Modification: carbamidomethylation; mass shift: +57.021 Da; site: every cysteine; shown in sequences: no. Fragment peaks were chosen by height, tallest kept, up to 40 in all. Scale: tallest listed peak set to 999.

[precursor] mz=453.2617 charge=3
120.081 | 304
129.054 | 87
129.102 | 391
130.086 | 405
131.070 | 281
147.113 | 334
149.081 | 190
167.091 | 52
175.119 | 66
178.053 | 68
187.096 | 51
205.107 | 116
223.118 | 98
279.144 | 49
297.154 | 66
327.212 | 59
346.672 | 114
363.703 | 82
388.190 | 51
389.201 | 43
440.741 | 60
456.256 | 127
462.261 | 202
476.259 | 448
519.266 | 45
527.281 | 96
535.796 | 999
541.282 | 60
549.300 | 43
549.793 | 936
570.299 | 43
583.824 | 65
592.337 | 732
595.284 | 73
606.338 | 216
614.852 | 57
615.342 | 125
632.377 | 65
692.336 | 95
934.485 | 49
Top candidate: RVAENRPGAFIK
Est. probability: 0.99
PTMs: none; Chemical formula: C60H100N20O16; Calculated monoisotopic mass: 1356.7626 Da; Explained intensity: 58%; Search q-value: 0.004; Observed mass: 1356.763 Da
Marked peaks:
mz,ion
147.113,y1
632.377,y6
327.212,b3
456.256,b4
570.299,b5
363.703,b6(2+)
440.741,b8(2+)
476.259,b9(2+)
549.793,b10(2+)
606.338,b11(2+)
129.102,y1-H2O
130.086,y1-NH3
592.337,y11-H2O(2+)
120.081,b2-NH3(2+)
934.485,b9-NH3
541.282,b10-NH3(2+)

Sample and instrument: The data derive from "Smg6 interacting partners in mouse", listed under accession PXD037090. The biological material was derived from Mus musculus. The sample: material: testis lysate; treatment: immunoprecipitation with anti-SMG7. The proteins were cleaved with trypsin. Spectra were acquired by HCD fragmentation; the instrument was LTQ Orbitrap Elite.